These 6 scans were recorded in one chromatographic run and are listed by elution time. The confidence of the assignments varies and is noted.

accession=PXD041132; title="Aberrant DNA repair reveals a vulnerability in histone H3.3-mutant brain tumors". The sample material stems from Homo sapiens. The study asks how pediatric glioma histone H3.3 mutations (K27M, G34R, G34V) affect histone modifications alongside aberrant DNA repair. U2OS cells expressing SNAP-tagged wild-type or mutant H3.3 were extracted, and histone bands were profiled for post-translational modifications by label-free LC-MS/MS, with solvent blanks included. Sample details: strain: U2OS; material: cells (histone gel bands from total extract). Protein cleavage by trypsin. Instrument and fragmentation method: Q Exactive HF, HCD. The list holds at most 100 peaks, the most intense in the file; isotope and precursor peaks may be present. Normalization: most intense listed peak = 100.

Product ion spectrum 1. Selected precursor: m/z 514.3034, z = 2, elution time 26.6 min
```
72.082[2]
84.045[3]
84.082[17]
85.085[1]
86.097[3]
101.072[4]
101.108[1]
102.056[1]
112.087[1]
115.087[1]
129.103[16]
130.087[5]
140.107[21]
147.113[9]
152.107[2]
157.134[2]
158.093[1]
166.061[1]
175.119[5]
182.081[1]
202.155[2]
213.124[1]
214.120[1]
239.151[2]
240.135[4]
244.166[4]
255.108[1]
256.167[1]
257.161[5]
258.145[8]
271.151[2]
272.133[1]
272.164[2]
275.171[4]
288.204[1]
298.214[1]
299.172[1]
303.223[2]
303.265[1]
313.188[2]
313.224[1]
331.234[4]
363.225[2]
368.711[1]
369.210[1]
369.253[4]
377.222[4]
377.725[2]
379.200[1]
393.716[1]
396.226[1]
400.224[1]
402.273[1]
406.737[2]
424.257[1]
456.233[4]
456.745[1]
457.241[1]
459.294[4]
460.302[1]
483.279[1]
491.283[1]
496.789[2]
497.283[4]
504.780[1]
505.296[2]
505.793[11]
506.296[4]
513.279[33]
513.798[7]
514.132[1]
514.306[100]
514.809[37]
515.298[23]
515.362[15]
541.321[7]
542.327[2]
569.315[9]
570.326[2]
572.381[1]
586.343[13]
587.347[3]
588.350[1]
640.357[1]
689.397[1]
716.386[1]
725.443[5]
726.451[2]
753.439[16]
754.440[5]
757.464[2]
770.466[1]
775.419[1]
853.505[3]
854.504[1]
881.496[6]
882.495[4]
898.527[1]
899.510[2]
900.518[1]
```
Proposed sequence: GGRGQIK[Propionyl]QK
Conf.: 0.90
Competing matches: -
Molecular formula: C43H78N16O13
Intensity explained: 62%
Protein: Density-regulated protein (DENR, O43583)
Measured neutral mass: 1026.592 Da
Annotated peaks: 84.045 imm Q-NH3; 84.082 imm K-NH3; 85.085 imm K-NH3 iso1; 86.097 imm L/I; 101.072 imm Q; 101.108 imm K; 112.087 imm R-NH3; 129.103 y1-H2O; 130.087 y1-NH3; 147.113 y1; 257.161 y2-H2O; 258.145 y2-NH3; 271.151 b3; 275.171 y2; 299.172 int(GQI); 368.711 b7-NH3++; 369.210 b7-NH3++ iso1; 377.222 b7++; 377.725 b7++ iso1; 456.233 b5; 457.241 b5 iso1; 459.294 y3; 460.302 y3 iso1; 505.296 parent-H2O++; 505.793 parent-NH3++; 506.296 parent-NH3++ iso1; 514.306 parent++; 514.809 parent++ iso1; 541.321 a6; 542.327 a6 iso1; 569.315 b6; 572.381 y4; 725.443 a7; 726.451 a7 iso1; 753.439 b7; 754.440 b7 iso1; 757.464 y6; 853.505 a8; 854.504 a8 iso1; 881.496 b8; 882.495 b8 iso1

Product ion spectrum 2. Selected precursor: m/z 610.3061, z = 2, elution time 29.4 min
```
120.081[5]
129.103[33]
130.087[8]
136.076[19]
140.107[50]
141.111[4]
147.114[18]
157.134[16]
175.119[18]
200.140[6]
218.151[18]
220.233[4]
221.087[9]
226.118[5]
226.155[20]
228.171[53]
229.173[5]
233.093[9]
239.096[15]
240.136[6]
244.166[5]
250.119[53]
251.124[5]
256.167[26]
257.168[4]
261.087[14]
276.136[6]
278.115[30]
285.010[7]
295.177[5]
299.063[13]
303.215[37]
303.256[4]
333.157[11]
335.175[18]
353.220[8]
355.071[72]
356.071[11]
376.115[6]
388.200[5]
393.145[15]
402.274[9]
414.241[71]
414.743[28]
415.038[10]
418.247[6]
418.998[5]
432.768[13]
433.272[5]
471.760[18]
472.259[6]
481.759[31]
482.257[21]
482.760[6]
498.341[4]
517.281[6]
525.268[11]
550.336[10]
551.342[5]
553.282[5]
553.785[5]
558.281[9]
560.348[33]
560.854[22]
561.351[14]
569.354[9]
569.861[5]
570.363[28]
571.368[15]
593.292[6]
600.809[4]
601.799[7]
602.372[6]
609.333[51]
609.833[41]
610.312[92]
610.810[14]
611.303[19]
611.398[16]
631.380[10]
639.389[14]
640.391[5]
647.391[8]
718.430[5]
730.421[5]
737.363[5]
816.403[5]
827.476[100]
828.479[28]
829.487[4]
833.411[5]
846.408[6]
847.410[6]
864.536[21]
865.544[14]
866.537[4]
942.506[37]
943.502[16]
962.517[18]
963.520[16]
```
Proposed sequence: NYDPQK[Propionyl]DKR
Conf.: 0.90
Competing matches: -
Molecular formula: C52H82N16O18
Intensity explained: 39%
Protein: Large ribosomal subunit protein uL1 (RPL10A, P62906)
Measured neutral mass: 1218.598 Da
Annotated peaks: 136.076 imm Y; 175.119 y1; 250.119 a2; 251.124 a2 iso1; 261.087 b2-NH3; 278.115 b2; 303.215 y2; 376.115 b3-NH3; 393.145 b3; 414.241 y6++; 414.743 y6++ iso1; 418.247 y3; 471.760 y7++; 472.259 y7++ iso1; 525.268 int(DPQK[Propionyl]); 553.282 y8++; 553.785 y8++ iso1; 601.799 parent-NH3++; 602.372 y4; 610.312 parent++; 610.810 parent++ iso1; 730.421 y5; 827.476 y6; 828.479 y6 iso1; 829.487 y6 iso2; 942.506 y7; 943.502 y7 iso1

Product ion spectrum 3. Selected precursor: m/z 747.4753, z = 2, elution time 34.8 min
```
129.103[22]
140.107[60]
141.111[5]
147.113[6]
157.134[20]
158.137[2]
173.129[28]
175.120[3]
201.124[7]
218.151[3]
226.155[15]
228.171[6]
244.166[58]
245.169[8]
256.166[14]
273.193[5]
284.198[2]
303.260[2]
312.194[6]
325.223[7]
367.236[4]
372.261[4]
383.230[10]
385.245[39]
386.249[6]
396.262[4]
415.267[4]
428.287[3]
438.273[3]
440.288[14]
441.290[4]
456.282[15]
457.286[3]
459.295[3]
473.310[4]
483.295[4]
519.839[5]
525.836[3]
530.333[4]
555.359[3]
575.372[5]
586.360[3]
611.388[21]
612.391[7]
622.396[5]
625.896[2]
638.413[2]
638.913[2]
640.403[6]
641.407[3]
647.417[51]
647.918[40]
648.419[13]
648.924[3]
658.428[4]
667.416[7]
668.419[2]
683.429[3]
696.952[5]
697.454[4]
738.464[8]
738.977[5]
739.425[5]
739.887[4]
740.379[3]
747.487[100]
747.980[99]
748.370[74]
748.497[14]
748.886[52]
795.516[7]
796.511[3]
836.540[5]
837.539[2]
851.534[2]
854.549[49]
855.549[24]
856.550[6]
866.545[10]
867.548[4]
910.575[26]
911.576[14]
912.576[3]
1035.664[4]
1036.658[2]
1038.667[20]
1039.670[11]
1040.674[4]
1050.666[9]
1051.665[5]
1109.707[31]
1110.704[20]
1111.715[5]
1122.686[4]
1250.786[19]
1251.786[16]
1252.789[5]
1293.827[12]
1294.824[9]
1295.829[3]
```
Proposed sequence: TVK[Propionyl]AK[Propionyl]PVKASKPK
Conf.: 0.90
Competing matches: -
Molecular formula: C69H124N18O18
Intensity explained: 55%
Protein: Histone H1.0 (H1-0, P07305)
Measured neutral mass: 1492.936 Da
Annotated peaks: 129.103 y1-H2O; 147.113 y1; 173.129 a2; 201.124 b2; 226.155 y2-H2O; 228.171 int(VK); 244.166 y2; 245.169 y2 iso1; 256.166 int(K[Propionyl]A); 284.198 int(VK[Propionyl]); 325.223 int(PVK); 367.236 b3-H2O; 372.261 y3; 385.245 b3; 386.249 b3 iso1; 396.262 int(PVKA); 415.267 int(KASK); 428.287 a4; 438.273 b4-H2O; 440.288 int(K[Propionyl]AK[Propionyl]); 441.290 int(K[Propionyl]AK[Propionyl]) iso1; 456.282 b4; 457.286 b4 iso1; 459.295 y4; 483.295 int(PVKAS); 519.839 y9++; 530.333 y5; 555.359 y10++; 611.388 int(PVKASK); 612.391 int(PVKASK) iso1; 622.396 b5-H2O; 625.896 b11++; 638.413 y11-H2O++; 638.913 y11-H2O++ iso1; 640.403 b5; 641.407 b5 iso1; 647.417 y11++; 647.918 y11++ iso1; 648.419 y11++ iso2; 648.924 y11++ iso3; 658.428 y6; 696.952 y12++; 697.454 y12++ iso1; 738.464 parent-H2O++; 854.549 y8; 855.549 y8 iso1; 856.550 y8 iso2; 1035.664 b9; 1038.667 y9; 1039.670 y9 iso1; 1040.674 y9 iso2; 1109.707 y10; 1110.704 y10 iso1; 1111.715 y10 iso2; 1122.686 b10; 1250.786 b11; 1251.786 b11 iso1; 1252.789 b11 iso2; 1293.827 y11; 1294.824 y11 iso1; 1295.829 y11 iso2

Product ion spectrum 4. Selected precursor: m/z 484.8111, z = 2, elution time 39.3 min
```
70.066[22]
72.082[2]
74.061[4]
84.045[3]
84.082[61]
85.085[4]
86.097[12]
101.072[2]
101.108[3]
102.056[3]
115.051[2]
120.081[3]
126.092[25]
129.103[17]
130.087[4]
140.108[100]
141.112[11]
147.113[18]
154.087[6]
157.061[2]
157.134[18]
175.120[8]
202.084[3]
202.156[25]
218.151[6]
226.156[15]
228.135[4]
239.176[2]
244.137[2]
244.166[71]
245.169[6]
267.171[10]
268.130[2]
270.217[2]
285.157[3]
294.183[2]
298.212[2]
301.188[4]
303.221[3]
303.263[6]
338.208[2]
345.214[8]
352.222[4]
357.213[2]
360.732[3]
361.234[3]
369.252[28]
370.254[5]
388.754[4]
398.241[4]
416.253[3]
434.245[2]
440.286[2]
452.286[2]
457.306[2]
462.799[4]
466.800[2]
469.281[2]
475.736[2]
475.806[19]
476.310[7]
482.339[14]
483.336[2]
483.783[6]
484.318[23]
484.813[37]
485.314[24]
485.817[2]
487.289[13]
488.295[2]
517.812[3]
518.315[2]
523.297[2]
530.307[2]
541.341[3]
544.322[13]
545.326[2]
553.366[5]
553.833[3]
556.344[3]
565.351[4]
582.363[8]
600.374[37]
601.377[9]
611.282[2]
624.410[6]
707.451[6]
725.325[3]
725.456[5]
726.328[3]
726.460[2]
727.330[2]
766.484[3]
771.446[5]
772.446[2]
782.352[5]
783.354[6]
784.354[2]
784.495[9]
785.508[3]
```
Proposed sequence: K[Propionyl]K[Propionyl]LAATPK
Conf.: 0.80
Competing matches: [Propionyl]-KK[Propionyl]LAATPK (0.10)
The peaks do not settle the modification site.
Protein: Histone H1.0 (H1-0, P07305)
Measured neutral mass: 967.608 Da
Annotated peaks for the leading candidate: 70.066 imm P; 74.061 imm T; 84.082 imm K-NH3; 85.085 imm K-NH3 iso1; 86.097 imm L/I; 101.108 imm K; 129.103 y1-H2O; 130.087 y1-NH3; 147.113 y1; 157.134 a1; 226.156 y2-H2O; 244.166 y2; 245.169 y2 iso1; 270.217 int(K[Propionyl]L-CO); 298.212 int(K[Propionyl]L); 345.214 y3; 352.222 b2-NH3; 357.213 int(LAAT); 369.252 b2; 370.254 b2 iso1; 398.241 y4-H2O; 416.253 y4; 440.286 int(K[Propionyl]LAA); 469.281 y5-H2O; 475.806 parent-H2O++; 476.310 parent-H2O++ iso1; 482.339 b3; 484.813 parent++; 485.314 parent++ iso1; 485.817 parent++ iso2; 487.289 y5; 488.295 y5 iso1; 582.363 y6-H2O; 600.374 y6; 601.377 y6 iso1; 624.410 b5; 707.451 b6-H2O; 725.456 b6; 726.460 b6 iso1; 766.484 y7-H2O; 784.495 y7

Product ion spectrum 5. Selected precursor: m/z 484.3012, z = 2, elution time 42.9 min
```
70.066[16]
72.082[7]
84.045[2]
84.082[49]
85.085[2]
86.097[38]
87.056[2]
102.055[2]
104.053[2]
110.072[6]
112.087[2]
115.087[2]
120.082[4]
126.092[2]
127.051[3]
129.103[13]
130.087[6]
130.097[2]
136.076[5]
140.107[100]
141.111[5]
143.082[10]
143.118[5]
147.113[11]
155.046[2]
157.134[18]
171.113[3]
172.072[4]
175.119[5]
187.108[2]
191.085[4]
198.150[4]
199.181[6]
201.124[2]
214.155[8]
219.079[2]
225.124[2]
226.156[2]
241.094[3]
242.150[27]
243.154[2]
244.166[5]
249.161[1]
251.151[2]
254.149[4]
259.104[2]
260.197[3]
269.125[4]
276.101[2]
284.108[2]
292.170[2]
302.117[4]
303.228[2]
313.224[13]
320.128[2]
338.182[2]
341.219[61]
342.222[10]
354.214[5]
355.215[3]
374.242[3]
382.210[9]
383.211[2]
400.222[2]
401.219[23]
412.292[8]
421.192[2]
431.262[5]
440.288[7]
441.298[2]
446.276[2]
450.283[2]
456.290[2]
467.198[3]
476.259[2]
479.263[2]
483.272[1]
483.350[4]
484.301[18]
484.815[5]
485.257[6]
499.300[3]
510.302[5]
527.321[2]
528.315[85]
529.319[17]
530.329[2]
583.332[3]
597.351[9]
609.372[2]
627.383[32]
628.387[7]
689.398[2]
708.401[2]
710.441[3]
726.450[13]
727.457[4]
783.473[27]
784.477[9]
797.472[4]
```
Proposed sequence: K[Propionyl]GVVPGGGLK
Conf.: 0.90
Competing matches: -
Molecular formula: C44H78N12O12
Intensity explained: 65%
Protein: Eukaryotic translation initiation factor 3 subunit J (EIF3J, O75822)
Measured neutral mass: 966.588 Da
Annotated peaks: 70.066 imm P; 72.082 imm V; 84.082 imm K-NH3; 85.085 imm K-NH3 iso1; 86.097 imm L/I; 129.103 y1-H2O; 130.087 y1-NH3; 143.118 int(GL-CO); 147.113 y1; 157.134 a1; 171.113 int(GL); 172.072 int(GGG); 214.155 a2; 225.124 b2-NH3; 242.150 b2; 243.154 b2 iso1; 254.149 int(VPG); 260.197 y2; 269.125 int(PGGG); 313.224 a3; 341.219 b3; 342.222 b3 iso1; 374.242 y4; 382.210 int(PGGGL); 383.211 int(PGGGL) iso1; 412.292 a4; 431.262 y5; 440.288 b4; 484.301 parent++; 528.315 y6; 529.319 y6 iso1; 627.383 y7; 628.387 y7 iso1; 708.401 b8; 726.450 y8; 727.457 y8 iso1; 783.473 y9; 784.477 y9 iso1

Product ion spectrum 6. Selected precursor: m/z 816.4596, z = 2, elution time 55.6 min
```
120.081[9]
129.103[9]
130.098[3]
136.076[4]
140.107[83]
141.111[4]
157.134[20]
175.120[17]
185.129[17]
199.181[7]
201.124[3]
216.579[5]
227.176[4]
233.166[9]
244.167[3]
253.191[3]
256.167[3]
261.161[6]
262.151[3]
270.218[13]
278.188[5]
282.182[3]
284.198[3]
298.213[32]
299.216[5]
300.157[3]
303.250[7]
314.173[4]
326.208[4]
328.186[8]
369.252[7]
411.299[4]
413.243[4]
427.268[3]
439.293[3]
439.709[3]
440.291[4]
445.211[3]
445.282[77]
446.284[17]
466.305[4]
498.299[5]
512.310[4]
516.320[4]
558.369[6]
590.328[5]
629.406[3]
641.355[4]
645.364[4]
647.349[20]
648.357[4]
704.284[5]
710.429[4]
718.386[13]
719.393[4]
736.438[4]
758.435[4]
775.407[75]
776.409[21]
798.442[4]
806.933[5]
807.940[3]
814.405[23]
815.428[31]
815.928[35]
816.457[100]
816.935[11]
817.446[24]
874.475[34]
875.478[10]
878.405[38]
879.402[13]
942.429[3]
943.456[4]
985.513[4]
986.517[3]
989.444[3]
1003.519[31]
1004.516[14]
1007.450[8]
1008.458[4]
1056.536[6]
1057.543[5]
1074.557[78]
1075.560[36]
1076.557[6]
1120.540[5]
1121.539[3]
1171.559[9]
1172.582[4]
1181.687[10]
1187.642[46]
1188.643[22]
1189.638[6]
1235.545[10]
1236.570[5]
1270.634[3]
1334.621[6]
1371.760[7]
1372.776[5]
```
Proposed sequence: FLK[Propionyl]IAEVGAGGSK[Propionyl]SR
Conf.: 0.90
Competing matches: -
Molecular formula: C73H122N20O22
Intensity explained: 63%
Protein: Transcriptional regulator protein Pur-beta (PURB, Q96QR8)
Measured neutral mass: 1630.905 Da
Annotated peaks: 120.081 imm F; 157.134 int(IA-CO); 175.120 y1; 185.129 int(IA); 233.166 a2; 261.161 b2; 262.151 y2; 270.218 int(LK[Propionyl]-CO); 298.213 int(LK[Propionyl]); 299.216 int(LK[Propionyl]) iso1; 300.157 int(AEV); 314.173 int(IAE); 369.252 int(K[Propionyl]IA); 411.299 int(LK[Propionyl]I); 413.243 int(IAEV); 427.268 b3-H2O; 445.282 b3; 446.284 b3 iso1; 558.369 b4; 590.328 y5; 629.406 b5; 647.349 y6; 648.357 y6 iso1; 718.386 y7; 719.393 y7 iso1; 775.407 y8; 776.409 y8 iso1; 816.457 parent++; 874.475 y9; 875.478 y9 iso1; 985.513 y10-H2O; 986.517 y10-H2O iso1; 1003.519 y10; 1004.516 y10 iso1; 1056.536 y11-H2O; 1057.543 y11-H2O iso1; 1074.557 y11; 1075.560 y11 iso1; 1076.557 y11 iso2; 1187.642 y12; 1188.643 y12 iso1; 1189.638 y12 iso2; 1371.760 y13